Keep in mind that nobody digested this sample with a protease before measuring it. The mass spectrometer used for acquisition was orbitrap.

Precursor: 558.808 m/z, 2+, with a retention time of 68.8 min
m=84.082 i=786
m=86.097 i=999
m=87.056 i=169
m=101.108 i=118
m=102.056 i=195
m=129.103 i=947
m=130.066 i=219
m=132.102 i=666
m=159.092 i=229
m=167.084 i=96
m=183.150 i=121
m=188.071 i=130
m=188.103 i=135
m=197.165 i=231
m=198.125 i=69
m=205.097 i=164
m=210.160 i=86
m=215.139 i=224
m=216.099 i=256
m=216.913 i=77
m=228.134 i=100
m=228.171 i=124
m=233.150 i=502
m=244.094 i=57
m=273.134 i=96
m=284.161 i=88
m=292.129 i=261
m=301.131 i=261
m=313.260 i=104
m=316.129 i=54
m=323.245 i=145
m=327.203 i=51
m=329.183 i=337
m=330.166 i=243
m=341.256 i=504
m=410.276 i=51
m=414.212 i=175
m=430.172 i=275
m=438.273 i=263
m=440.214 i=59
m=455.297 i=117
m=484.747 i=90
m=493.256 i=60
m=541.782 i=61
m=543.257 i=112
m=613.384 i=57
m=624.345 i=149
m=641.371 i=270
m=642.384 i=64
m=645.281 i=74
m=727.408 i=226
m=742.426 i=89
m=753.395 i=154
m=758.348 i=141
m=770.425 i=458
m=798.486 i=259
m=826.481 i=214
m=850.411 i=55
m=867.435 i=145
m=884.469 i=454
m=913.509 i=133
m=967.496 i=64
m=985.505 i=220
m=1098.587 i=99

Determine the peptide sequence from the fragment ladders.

Given a precursor m/z of 558.808 and a charge of 2+, the neutral mass equals 1115.601 Da.

Beginning at a proton (1.007), read the b ions from the N-terminus:
b2 228.171: +227.164 = possibly K + V (order not shown)
b3 341.256: +113.085 = L/I
b4 455.297: +114.041 = N
b5 641.371: +186.074 = W
b6 770.425: +129.054 = E
b7 884.469: +114.044 = N
b8 985.505: +101.036 = T
From the last b ion to the whole peptide (MH+ - H2O): 113.09 = L/I

These steps get as far as {227.164}LNWENTL, leaving the gaps open. I and L are not distinguished.

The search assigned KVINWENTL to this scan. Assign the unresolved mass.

KV accounts for the 227.164 gap (calc. 227.163).
The whole peptide comes to 1115.598 Da, against 1115.601 measured.

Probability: 99%
Annotated peaks: 84.08 -> K-NH3 immonium | 86.10 -> L/I immonium | 87.06 -> N immonium | 101.11 -> a1 | 102.06 -> E immonium | 132.10 -> y1 | 159.09 -> W immonium | 188.10 -> internal-NT-CO | 210.16 -> b2-H2O | 215.14 -> y2-H2O | 216.10 -> internal-NT | 228.13 -> internal-IN | 228.17 -> b2 | 233.15 -> y2 | 244.09 -> internal-EN | 273.13 -> internal-NW-CO | 301.13 -> internal-NW | 313.26 -> a3 | 316.13 -> internal-WE | 323.25 -> b3-H2O | 327.20 -> internal-VIN | 329.18 -> y3-H2O | 330.17 -> y3-NH3 | 341.26 -> b3 | 414.21 -> internal-INW | 430.17 -> internal-NWE | 438.27 -> b4-NH3 | 455.30 -> b4 | 484.75 -> b8-NH3(2+) | 493.26 -> b8(2+) | 543.26 -> internal-INWE | 613.38 -> a5 | 624.35 -> b5-NH3 | 641.37 -> b5 | 645.28 -> y5-NH3 | 742.43 -> a6 | 753.40 -> b6-NH3 | 758.35 -> y6-H2O | 770.43 -> b6 | 867.44 -> b7-NH3 | 884.47 -> b7 | 967.50 -> b8-H2O | 985.51 -> b8